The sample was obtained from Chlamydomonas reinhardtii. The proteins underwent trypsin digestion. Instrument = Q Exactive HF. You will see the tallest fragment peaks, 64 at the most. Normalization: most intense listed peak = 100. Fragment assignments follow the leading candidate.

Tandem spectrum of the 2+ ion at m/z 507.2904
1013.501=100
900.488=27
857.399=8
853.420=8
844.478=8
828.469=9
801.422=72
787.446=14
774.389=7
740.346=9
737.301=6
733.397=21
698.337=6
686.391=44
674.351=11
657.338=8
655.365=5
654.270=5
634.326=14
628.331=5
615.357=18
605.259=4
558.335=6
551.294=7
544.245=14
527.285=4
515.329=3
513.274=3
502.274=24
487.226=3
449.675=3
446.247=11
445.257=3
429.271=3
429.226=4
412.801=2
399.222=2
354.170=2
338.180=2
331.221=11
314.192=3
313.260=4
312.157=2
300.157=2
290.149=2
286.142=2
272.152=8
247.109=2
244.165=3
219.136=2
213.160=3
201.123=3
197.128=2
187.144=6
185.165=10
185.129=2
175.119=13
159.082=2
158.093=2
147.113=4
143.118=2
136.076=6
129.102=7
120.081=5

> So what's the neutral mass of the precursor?
Neutral mass: 1012.566 Da; formula: (m/z − 1.00728) × 2.

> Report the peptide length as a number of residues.
Length: 10 residues.

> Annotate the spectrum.
158.09 → y1-NH3
175.12 → y1
185.17 → a2
213.16 → b2
286.14 → int(VDA)
300.16 → int(DAL)
399.22 → b4
445.26 → y4
502.27 → y5
615.36 → y6
686.39 → y7
801.42 → y8
900.49 → y9

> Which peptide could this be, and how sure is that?
LVDALGGVNR 0.99

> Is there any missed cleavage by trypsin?
It has none.

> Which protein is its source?
Peptidase S49 domain-containing protein (CHLRE_10g444550v5, A0A2K3DAQ7), residues 591 to 600.

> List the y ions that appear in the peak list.
y1, y4, y5, y6, y7, y8 and y9.